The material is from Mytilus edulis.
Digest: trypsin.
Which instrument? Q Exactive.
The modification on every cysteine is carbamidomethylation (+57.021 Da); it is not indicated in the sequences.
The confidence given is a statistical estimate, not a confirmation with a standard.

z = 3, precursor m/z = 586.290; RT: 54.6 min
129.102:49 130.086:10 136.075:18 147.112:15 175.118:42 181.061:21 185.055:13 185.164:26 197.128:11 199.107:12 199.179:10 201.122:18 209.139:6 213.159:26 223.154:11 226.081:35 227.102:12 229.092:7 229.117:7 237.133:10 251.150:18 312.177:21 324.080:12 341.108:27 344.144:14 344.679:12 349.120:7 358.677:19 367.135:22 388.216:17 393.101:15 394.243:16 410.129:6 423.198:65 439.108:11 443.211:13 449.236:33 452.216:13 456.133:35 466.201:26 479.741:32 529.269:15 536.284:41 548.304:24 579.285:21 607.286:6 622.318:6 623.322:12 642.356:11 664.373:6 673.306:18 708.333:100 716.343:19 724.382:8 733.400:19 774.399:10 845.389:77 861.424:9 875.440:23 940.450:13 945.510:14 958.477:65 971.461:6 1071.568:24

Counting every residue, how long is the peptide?
A total of 14 residues.

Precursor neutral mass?
In daltons, 1755.848, from (m/z − 1.00728) × 3.

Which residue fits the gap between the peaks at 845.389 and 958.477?
Gap of 113.088 observed, consistent with residue mass 113.084 for leucine or isoleucine (L/I).

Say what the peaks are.
y1 +R (175.12) | y2 +H (312.18) | y3 +H (449.24) | y4 +V (548.30) | y5 +C (708.33) | y6 +H (845.39) | y6++ (423.20) | y7 +L (958.48) | y7++ (479.74) | y8 +I (1071.57) | y8++ (536.28) | y10++ +IV (642.36) | b2-H2O (226.08) | b3-H2O (341.11) | b4-H2O (456.13) | IV-CO internal (185.16) | DI-CO internal (201.12) | VH-CO internal (209.14) | IV internal (213.16) | LH-CO internal (223.15) | DI internal (229.12) | VH internal (237.13) | LH internal (251.15) | DDI internal (344.14) | DDIV internal (443.21)

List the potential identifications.
ENDDIVILHCVHHR
ID confidence: 99%
Other contenders: none in contention

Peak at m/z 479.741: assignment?
Ion: y7++. m/z: 479.741. Corresponds to the last 7 residues (LHCVHHR), charge 2+.